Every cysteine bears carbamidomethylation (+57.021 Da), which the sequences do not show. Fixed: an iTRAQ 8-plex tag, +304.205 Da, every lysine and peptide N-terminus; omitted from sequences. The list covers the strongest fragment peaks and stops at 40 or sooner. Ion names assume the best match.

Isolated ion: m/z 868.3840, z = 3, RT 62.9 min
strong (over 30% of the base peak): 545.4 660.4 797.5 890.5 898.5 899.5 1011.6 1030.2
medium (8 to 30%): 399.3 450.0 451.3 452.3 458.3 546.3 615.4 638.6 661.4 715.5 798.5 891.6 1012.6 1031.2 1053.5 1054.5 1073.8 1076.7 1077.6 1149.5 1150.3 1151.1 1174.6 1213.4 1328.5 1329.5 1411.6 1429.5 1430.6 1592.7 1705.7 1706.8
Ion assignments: [(458.3, "y4"), (545.4, "y5 +S"), (660.4, "y6 +D"), (797.5, "y7 +H"), (399.3, "y7^2"), (898.5, "y8 +T"), (450.0, "y8^2"), (1011.6, "y9 +L"), (1174.6, "y10 +Y"), (638.6, "y11^2 +T"), (1076.7, "y17^2"), (452.3, "b1 +F"), (615.4, "b2 +Y"), (890.5, "b4 +CD"), (1053.5, "b5 +Y"), (1328.5, "b7 +CD"), (715.5, "b8^2 +T"), (1592.7, "b9 +Y"), (1705.7, "b10 +L"), (1030.2, "b13^2 +THD"), (1073.8, "b14^2 +S"), (1411.6, "b8-H2O"), (546.3, "y5 iso1"), (661.4, "y6 iso1"), (798.5, "y7 iso1"), (891.6, "b4 iso1"), (899.5, "y8 iso1"), (1012.6, "y9 iso1"), (1054.5, "b5 iso1"), (1329.5, "b7 iso1"), (1706.8, "b10 iso1")]
Ranked matches:
#1 FYCDYCDTYLTHDSPSVR	99%
Modifications: only the fixed ones | Monoisotopic mass: 2602.1411 Da | Precursor error: -4.2 ppm | Share of listed intensity explained: 87% | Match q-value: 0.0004 | From protein: U1 small nuclear ribonucleoprotein C (Snrpc, D3ZCL3) | Residues: 4-21 | Observed mass: 2602.130 Da | Residues the ladder does not order: C3-D4, C6-D7, P15-R18

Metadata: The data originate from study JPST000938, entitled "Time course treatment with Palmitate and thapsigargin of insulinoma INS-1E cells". Material from Rattus rattus was analysed. Sample conditions: material: INS-1E insulinoma cells; strain: INS-1E. Protease: trypsin. The instrument in this experiment was LTQ Orbitrap Velos; ions were fragmented by CID. Low-resolution MS/MS; allow 0.5 m/z on fragment masses.